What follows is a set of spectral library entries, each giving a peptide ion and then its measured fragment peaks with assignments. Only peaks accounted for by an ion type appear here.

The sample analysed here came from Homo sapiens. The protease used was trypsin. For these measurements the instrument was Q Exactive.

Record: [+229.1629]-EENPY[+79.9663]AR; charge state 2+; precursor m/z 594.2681
    (112.087, 244) immonium R-NH3
    (158.092, 300) y_1-NH3
    (175.118, 925) y_1
    (229.129, 99) y_2-NH3
    (230.170, 589) whole tag
    (246.155, 265) y_2
    (313.094, 188) int PY[+79.9663]-CO
    (331.217, 150) a_1
    (341.089, 336) int PY[+79.9663]
    (359.212, 233) b_1
    (460.259, 111) a_2
    (488.254, 351) b_2
    (569.210, 271) y_4-NH3
    (574.301, 179) a_3
    (585.266, 103) p-H2O^2
    (586.237, 278) y_4
    (602.297, 999) b_3
    (699.351, 105) b_4
    (700.280, 165) y_5
Assignment confidence: 99%

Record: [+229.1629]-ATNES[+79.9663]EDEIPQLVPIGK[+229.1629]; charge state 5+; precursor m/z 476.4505
    (198.124, 96) int PQ-CO
    (226.118, 645) int PQ
    (230.170, 194) whole tag
    (245.077, 85) int ED
    (273.212, 47) a_1
    (301.207, 131) b_1
    (322.221, 52) y_4^2
    (339.202, 368) int IPQ
    (376.275, 138) y_1
    (402.255, 132) b_2
    (433.296, 999) y_2
    (438.270, 143) int PQLV
    (516.297, 219) b_3
    (546.380, 126) y_3
    (643.433, 463) y_4
    (645.339, 71) b_4
    (714.360, 50) b_5-H3PO4
    (843.400, 52) b_6-H3PO4
    (958.430, 129) b_7-H3PO4
    (1087.471, 183) b_8-H3PO4
    (1200.556, 112) b_9-H3PO4
Assignment confidence: 99%